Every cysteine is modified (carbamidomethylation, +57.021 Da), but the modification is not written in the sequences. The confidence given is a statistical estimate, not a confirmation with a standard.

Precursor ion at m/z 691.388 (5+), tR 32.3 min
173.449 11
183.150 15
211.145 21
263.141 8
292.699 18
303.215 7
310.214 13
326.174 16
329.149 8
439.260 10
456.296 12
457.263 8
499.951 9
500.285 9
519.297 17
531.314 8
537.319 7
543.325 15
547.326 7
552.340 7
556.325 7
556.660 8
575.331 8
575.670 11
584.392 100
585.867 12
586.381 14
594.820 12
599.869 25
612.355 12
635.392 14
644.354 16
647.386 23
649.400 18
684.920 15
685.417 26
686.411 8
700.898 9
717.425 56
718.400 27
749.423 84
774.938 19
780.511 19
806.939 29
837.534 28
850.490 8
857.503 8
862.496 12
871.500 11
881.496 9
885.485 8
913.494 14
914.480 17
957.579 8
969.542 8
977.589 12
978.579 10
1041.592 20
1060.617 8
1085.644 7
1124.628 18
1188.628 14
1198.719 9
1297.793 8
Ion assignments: y2 at 303.215, y5 at 584.392, y5++ at 292.699, y7 at 780.511, y8 at 837.534, y10 at 1041.592, y11 at 1188.628, y11++ at 594.820, y12++ at 644.354, y13++ at 700.898, y14++ at 749.423, y14+++ at 499.951, y15++ at 806.939, y18++ at 913.494, b4 at 519.297, b5 at 647.386, b9 at 1085.644, b9++ at 543.325, b10 at 1198.719, b10++ at 599.869, b11 at 1297.793, b11++ at 649.400, b12++ at 684.920, b17++ at 871.500, y10-CH4SO at 977.589, y12-CH4SO++ at 612.355, y14-CH4SO++ at 717.425, y15-CH4SO++ at 774.938, y18-CH4SO++ at 881.496, b17-H2O++ at 862.496, b19-H2O++ at 969.542, b22-NH3++ at 1124.628, internal PL-CO at 183.150, internal PL at 211.145, internal PLV at 310.214, internal DPL at 326.174, internal GGVD at 329.149, internal PLVE at 439.260, internal PLVEI at 552.340, y14+++ M+1 at 500.285
Shortlist:
1. KYNLKPLVEIVATGTGGVDPLVM[+15.9949]GM[+15.9949]GPVPAIRK, probability 99%
Mods: oxidation on M23 and oxidation on M25
Intensity explained: 75%
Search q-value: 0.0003
Species: Fusobacterium nucleatum
Precursor neutral mass: 3451.904 Da

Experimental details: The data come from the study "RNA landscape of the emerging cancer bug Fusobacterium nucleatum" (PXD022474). The material is from Fusobacterium nucleatum subsp. nucleatum ATCC 23726. Recorded for this sample: strain: ATCC 23726. Protease for the digest: trypsin. The mass spectrometer used was Orbitrap Fusion, with HCD as the fragmentation method.